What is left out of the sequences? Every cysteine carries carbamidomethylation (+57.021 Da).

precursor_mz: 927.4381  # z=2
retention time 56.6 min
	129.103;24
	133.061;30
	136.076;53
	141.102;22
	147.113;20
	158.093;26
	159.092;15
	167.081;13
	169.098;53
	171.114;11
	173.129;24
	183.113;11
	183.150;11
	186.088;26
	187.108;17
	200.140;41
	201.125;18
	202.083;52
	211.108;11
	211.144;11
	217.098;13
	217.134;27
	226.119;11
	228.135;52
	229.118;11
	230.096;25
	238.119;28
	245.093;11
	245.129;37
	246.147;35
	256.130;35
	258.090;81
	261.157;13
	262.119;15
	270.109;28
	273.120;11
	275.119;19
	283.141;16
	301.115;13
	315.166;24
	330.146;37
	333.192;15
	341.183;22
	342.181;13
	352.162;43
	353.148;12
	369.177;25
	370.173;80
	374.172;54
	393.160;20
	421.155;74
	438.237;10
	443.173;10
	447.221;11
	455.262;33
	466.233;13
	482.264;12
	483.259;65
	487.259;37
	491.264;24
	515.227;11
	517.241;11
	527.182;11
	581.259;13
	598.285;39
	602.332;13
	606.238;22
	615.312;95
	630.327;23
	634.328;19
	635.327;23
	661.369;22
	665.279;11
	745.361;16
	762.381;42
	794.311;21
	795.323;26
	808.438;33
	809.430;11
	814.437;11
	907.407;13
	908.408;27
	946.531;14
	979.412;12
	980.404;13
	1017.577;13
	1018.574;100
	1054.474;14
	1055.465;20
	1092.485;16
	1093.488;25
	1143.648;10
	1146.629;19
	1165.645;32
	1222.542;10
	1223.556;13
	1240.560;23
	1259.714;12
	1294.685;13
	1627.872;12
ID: NAPCYPFEIFPASNIN [0.99]
Formula: C85H120N20O25S; Precursor error: +8.7 ppm; Backbone bonds with an ion: 10 of 15; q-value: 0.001; Protein: Vitellogenin A (VgA, A0A1L5LBJ0); Residues: 1199-1214; Precursor neutral mass: 1852.862 Da; Specificity: one end was not made by the enzyme
Peaks accounted for: {"y(1)": 133.061, "Y immonium": 136.076, "a(2)": 158.093, "b(2)": 186.088, "y(2)-H2O": 228.135, "y(2)-NH3": 229.118, "y(2)": 246.147, "b(3)": 283.141, "y(3)-H2O": 342.181, "b(4)": 443.173, "y(4)": 447.221, "y(6)-NH3": 598.285, "b(5)": 606.238, "y(6)": 615.312, "y(7)-NH3": 745.361, "y(7)": 762.381, "b(8)": 979.412, "b(9)": 1092.485, "b(10)-NH3": 1222.542}

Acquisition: Protease for the digest: trypsin. Acquired on Q Exactive HF.